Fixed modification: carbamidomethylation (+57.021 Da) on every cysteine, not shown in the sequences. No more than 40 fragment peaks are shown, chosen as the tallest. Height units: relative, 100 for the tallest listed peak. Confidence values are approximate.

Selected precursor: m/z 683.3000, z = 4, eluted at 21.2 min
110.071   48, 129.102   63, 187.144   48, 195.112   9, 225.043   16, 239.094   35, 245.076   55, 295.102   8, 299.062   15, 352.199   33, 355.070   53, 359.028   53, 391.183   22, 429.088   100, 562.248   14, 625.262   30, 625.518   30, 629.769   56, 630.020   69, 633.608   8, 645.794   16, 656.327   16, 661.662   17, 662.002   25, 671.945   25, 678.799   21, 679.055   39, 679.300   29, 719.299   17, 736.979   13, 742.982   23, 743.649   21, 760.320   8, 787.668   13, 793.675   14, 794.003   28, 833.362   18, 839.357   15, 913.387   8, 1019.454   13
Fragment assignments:
| m/z | ion |
|---|---|
| 110.071 | immonium H |
| 187.144 | a2 |
| 245.076 | y2-H2O |
| 352.199 | b3 |
| 391.183 | y3 |
| 629.769 | y22^4 |
| 630.020 | y22^4+i |
| 678.799 | prec-H2O^4 |
| 679.055 | prec-NH3^4 |
| 679.300 | b6-H2O |
| 719.299 | b19^3 |
| 742.982 | b20^3 |
| 793.675 | y21^3 |
| 794.003 | y21^3+i |
| 839.357 | y22^3 |
| 913.387 | b8 |
| 1019.454 | y9 |
Best match: TLHTEDTDHQHTASHGEEEALKED (probable, 90%)
PTMs: none
Calculated monoisotopic mass: 2729.1801 Da
Precursor mass error: -3.4 ppm
Matched intensity: 47%
Bond coverage: 7 of 23
Stretches of unproven order: T1-L2, T4-D8, H9-H15, G16-E19, K22-D24

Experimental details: Sample from Homo sapiens. These are HCD spectra.